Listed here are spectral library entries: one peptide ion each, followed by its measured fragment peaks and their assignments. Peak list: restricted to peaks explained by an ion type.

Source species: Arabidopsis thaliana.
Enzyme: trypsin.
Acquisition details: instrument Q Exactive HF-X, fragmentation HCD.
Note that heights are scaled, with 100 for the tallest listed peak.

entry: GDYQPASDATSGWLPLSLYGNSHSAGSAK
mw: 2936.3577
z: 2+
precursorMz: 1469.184
mz_values: [101.071,129.102,136.076,141.102,147.113,169.097,218.149,256.129,292.129,297.156,305.182,308.124,331.139,335.134,336.118,362.203,371.155,433.240,442.193,446.165,464.177,520.272,543.240,561.230,632.267,657.332,719.297,744.363,858.406,905.363,915.427,1078.491,1191.577,1237.605,1278.607,1488.745,1601.828]
intensity_values: [11,5,100,5,5,11,4,12,42,5,5,5,4,13,25,20,51,18,18,10,12,30,13,5,7,16,5,16,7,5,30,21,8,5,14,60,11]
annotation: ["imm. Q","y1-18","imm. Y","PA-28 internal","y1","PA internal","y2","PAS internal","YQ internal","QPA internal","y3","a3","SGW internal","YGN internal","b3","y4","PASD internal","y5","PASDA internal","b4-18","b4","y6","PASDAT internal","b5","b6","y7","b7","y8","y9","b9","y10","y11","y12","y25^2","y13","y15","y16"]
ID confidence: confident, 99%